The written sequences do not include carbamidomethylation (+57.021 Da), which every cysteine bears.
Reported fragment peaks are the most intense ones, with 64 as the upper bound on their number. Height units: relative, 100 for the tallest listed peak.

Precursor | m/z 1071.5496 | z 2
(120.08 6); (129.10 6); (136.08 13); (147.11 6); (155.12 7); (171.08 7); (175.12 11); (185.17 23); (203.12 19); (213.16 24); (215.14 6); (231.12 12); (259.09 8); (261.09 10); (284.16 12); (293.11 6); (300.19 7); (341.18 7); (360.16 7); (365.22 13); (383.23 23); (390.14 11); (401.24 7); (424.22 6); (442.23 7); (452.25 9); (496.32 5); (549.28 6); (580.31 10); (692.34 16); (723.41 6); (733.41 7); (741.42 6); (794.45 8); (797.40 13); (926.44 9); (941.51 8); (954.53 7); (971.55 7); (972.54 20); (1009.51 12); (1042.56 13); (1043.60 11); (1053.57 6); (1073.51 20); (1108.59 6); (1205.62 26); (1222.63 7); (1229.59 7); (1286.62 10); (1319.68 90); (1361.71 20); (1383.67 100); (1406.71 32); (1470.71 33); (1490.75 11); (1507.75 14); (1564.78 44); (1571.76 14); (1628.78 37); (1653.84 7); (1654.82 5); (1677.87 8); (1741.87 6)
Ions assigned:
175.12,y1
549.28,y4
797.40,y6
926.44,y7
1073.51,y8
1229.59,y10
1286.62,y11
1383.67,y12
692.34,y12²⁺
1470.71,y13
1571.76,y14
1628.78,y15
1741.87,y16
213.16,b2
300.19,b3
401.24,b4
733.41,y6-CH4SO
1009.51,y8-CH4SO
1222.63,y11-CH4SO
1319.68,y12-CH4SO
1406.71,y13-CH4SO
1507.75,y14-CH4SO
1564.78,y15-CH4SO
1677.87,y16-CH4SO
383.23,b4-H2O
496.32,b5-H2O
741.42,b8-H2O
185.17,a2
215.14,TL internal
120.08,immonium F
Ranked matches:
1. LVSTLGTSPGGVFETFM(ox)NLR - firm
Modified residues: oxidation on M17
Formula: C95H152N24O30S
Theoretical neutral mass: 2141.0827 Da
Precursor error: +0.9 ppm
Share of listed intensity explained: 64%
Precursor neutral mass: 2141.085 Da
Probably co-isolated: VMEEYEGVYTFTIQSAFK, 2+, precursor 1071.51. Ions: y1 147.11, b2 231.12, y3 365.22, y4 452.25, y5 580.31, y7 794.45, y8 941.51, y9 1042.56, y10 1205.62, y12 1361.71, y13 1490.75

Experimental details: Conditions of this sample: organism: Metallosphaera javensis; material: whole cells; treatment: none (host monoculture). Enzyme used for proteolysis: trypsin. Peptides were fragmented with HCD and the spectra were recorded on Orbitrap Exploris 480.